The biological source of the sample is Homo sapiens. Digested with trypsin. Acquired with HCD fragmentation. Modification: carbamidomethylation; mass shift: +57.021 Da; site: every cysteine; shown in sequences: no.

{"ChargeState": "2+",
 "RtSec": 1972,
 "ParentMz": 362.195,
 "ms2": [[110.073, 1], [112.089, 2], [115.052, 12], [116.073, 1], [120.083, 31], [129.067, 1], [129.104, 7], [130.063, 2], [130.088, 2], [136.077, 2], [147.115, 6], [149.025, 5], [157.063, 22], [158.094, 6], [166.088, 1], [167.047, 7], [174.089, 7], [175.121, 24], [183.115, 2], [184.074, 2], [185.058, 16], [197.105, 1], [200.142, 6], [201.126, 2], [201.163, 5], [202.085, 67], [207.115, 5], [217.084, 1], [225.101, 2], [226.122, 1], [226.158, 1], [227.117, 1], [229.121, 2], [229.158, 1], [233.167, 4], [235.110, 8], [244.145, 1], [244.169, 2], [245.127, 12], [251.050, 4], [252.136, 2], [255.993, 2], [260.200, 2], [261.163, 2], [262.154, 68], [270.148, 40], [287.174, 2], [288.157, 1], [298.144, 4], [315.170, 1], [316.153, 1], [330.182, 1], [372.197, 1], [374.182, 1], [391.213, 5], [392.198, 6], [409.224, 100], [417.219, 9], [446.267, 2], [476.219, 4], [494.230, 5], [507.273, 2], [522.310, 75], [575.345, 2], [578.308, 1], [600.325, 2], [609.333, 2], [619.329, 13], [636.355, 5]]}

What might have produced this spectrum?
SNIFSR
How sure: 0.99

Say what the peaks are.
y_1 +R at 175.12, y_2 +S at 262.15, y_3 +F at 409.22, y_4 +I at 522.31, y_5 +N at 636.36, b_2 +SN at 202.09, b_3 +I at 315.17, y_1-NH3 at 158.09, y_2-H2O at 244.15, y_2-NH3 at 245.13, y_3-H2O at 391.21, y_3-NH3 at 392.20, y_5-NH3 at 619.33, b_2-H2O at 184.07, b_2-NH3 at 185.06, b_3-NH3 at 298.14, a_2 at 174.09, a_3 at 287.17, FS-CO internal at 207.12, IF-CO internal at 233.17, FS internal at 235.11, IF internal at 261.16, imm. R-NH3 at 112.09, imm. F at 120.08

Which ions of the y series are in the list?
y1, y2, y3, y4 and y5.

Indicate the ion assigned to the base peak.
The peak at m/z 409.224 is assigned to y_3, which represents the last 3 residues (FSR), charge 1+.

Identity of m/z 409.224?
m/z 409.224 is identified as y_3, representing the last 3 residues (FSR), charge 1+.